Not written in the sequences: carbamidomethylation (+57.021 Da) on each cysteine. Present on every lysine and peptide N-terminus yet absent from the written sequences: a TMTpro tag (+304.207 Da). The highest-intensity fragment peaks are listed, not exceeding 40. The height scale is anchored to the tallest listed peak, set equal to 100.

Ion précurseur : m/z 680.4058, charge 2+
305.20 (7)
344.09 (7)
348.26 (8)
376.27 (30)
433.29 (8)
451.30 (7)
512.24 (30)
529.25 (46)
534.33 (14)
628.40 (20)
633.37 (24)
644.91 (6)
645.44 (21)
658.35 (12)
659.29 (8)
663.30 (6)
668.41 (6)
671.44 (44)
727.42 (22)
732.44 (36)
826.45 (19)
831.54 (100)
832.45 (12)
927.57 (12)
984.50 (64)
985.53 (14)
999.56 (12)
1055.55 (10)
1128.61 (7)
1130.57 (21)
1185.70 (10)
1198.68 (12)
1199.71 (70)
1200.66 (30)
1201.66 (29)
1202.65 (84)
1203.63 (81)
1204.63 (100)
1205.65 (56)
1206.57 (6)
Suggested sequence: AGTVVVPAWR, probability 99%
Monoisotopic mass: 1358.7995 Da
Precursor error: -1.8 ppm
Cleavages seen: 8 of 9
Observed mass: 1358.797 Da
Fragment assignments: 529.25 is y4 | 628.40 is y5 | 727.42 is y6 | 826.45 is y7 | 927.57 is y8 | 984.50 is y9 | 376.27 is b1 | 433.29 is b2 | 534.33 is b3 | 633.37 is b4 | 732.44 is b5 | 831.54 is b6 | 999.56 is b8 | 1185.70 is b9 | 344.09 is y2-17 | 512.24 is y4-17 | 348.26 is a1 | 671.44 is p-18^2+ | 832.45 is b6 iso1 | 985.53 is y9 iso1

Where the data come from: This sample is of Streptomyces formicae origin. Experimental condition: material: whole-cell biomass; medium: SFM agar; time: 5 days growth. The proteins were cleaved with trypsin. The instrument was Orbitrap Eclipse, and the fragmentation method was CID. Fragment masses are of low resolution, good to about 0.5 m/z.